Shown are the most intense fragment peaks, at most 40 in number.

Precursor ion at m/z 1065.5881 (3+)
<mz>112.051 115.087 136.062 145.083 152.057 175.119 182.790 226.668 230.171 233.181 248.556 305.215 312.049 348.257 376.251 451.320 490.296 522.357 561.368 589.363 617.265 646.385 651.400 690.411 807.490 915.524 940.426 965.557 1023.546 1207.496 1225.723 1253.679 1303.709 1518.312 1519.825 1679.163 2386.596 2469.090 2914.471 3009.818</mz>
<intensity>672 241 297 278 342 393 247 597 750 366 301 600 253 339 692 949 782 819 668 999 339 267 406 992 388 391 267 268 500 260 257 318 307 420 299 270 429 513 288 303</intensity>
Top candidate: (tmtpro)-ANVTPQSSSELRPTTTAALASGVEAK(tmtpro) (confidence 0.90)
Calculated monoisotopic mass: 3193.7440 Da
Precursor neutral mass: 3193.742 Da
Residues whose order the peaks leave open: P5-Q6, S7-A17, A18-L19, A20-S21, G22-V23
Peak annotations: 451.320 [y1] | 522.357 [y2] | 651.400 [y3] | 807.490 [y5] | 965.557 [y7] | 1303.709 [y23 2+] | 376.251 [b1] | 490.296 [b2] | 589.363 [b3] | 690.411 [b4] | 915.524 [b6] | 1023.546 [b17 2+] | 348.257 [a1] | 561.368 [a3] | 305.215 [cleaved tag]

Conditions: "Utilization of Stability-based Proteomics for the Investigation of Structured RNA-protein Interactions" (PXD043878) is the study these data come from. This one is from Homo sapiens. Recorded for this sample: strain: LNCaP; material: nuclear lysate. Peptides were generated by digestion with trypsin. Tandem mass spectra were obtained on Orbitrap Exploris 480 by means of HCD fragmentation.